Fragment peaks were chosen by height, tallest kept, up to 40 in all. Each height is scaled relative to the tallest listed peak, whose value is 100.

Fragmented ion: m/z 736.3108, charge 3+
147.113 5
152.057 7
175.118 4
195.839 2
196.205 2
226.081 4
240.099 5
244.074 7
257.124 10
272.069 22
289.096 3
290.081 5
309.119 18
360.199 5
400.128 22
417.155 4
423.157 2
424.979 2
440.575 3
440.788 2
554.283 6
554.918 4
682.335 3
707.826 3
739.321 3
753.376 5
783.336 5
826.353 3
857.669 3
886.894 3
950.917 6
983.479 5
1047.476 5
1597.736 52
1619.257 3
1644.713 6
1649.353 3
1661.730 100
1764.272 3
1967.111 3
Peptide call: EC(+57.02)QQPSC(+57.02)GGGVFM(+15.99)AQH(+57.02)ANR (90%)
Error: +0.1 ppm | Matched intensity: 75% | Bond coverage: 9 of 18 | Source protein: Ubiquitin-like protein 1-ribosomal protein eS31 fusion protein (rps-27A, P37165) | Organism: Caenorhabditis elegans | Observed mass: 2205.911 Da | Residues the ladder does not order: E1-C2, P5-S6, C7-V11, F12-M13, A17-N18
Ions assigned:
175.12	y1+ +R
360.20	y3+ +AN
554.28	y4+ +H(+57.02)
682.34	y5+ +Q
753.38	y6+ +A
1047.48	y8+ +FM(+15.99)
739.32	y13++
1661.73	y15+ +PS
290.08	b2+ +EC(+57.02)
983.48	y8-CH4SO+
1597.74	y15-CH4SO+
1644.71	y15-NH3+
886.89	y16-NH3++
950.92	y17-NH3++
272.07	b2-H2O+
400.13	b3-H2O+
257.12	int(QQ)
289.10	int(C(+57.02)Q)
417.16	int(C(+57.02)QQ)

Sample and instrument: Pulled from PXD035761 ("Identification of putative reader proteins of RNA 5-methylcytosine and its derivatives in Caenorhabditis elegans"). Sample origin: Caenorhabditis elegans. Whole-worm lysate pulldown with biotinylated modified RNA baits; TCEP reduction, iodoacetamide alkylation, Lys-C/trypsin digestion, C18 desalting; nano RP-LC (50 cm EASY-Spray C18, 4 h gradient) on Q Exactive, DDA top-15 HCD; MaxQuant, iBAQ. Sample conditions: material: whole worm lysate, RNA bait pulldown; time: gravid adult; medium: NGM plates with E. coli HB101. Enzyme: trypsin. MS instrument: Q Exactive. Where isotope peaks gave a fragment's charge, it was converted to its singly charged m/z.